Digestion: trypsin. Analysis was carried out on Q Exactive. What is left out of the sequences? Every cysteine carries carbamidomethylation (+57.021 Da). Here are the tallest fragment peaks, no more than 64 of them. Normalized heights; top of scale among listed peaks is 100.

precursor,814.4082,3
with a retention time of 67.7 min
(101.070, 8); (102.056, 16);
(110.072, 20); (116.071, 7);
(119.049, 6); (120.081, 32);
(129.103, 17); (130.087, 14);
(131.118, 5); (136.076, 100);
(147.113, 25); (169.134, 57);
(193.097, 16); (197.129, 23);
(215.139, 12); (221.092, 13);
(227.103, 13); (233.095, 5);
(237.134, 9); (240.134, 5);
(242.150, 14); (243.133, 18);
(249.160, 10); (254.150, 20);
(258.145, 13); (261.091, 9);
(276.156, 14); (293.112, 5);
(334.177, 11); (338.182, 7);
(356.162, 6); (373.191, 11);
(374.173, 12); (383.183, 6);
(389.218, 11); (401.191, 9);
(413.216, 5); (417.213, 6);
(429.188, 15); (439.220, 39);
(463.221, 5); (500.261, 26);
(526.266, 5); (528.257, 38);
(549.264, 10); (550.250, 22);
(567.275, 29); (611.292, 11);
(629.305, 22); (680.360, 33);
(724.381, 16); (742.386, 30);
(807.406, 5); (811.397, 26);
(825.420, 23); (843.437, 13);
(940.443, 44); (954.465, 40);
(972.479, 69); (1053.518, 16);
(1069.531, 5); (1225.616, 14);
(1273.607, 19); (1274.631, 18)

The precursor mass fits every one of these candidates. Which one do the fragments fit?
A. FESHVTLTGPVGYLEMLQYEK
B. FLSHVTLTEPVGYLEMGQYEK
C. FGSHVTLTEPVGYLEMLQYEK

FGSHVTLTEPVGYLEMLQYEK, candidate C. A count of matched b and y ions gives 12 for A, 5 for B and 17 for C.

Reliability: 0.99
Peaks accounted for: y1 (147.113), y2 (276.156), y3 (439.220), y4 (567.275), y5 (680.360), y6 (811.397), y7 (940.443), y8 (1053.518), y10 (1273.607), b4 (429.188), b5 (528.257), b6 (629.305), b7 (742.386), b8 (843.437), b9 (972.479), b10 (1069.531), b12 (1225.616), y1-H2O (129.103), y1-NH3 (130.087), y2-H2O (258.145), y4-H2O (549.264), y4-NH3 (550.250), b6-H2O (611.292), b7-H2O (724.381), b8-H2O (825.420), b8-H2O^2+ (413.216), b9-H2O (954.465), b10-H2O^2+ (526.266), a4 (401.191), a5 (500.261), internal PV-CO (169.134), internal GY-CO (193.097), internal PV (197.129), internal TL (215.139), internal GY (221.092), internal EP (227.103), internal EM-CO (233.095), internal HV (237.134), internal LQ (242.150), internal LE (243.133), internal PVG (254.150), internal EM (261.091), internal YE (293.112), internal GYL (334.177), internal HVT (338.182), internal LEM-H2O (356.162), internal MLQ (373.191), internal LEM (374.173), internal PVGY (417.213), internal GYLE (463.221), imm Q (101.070), imm E (102.056), imm H (110.072), imm F (120.081), imm Y (136.076)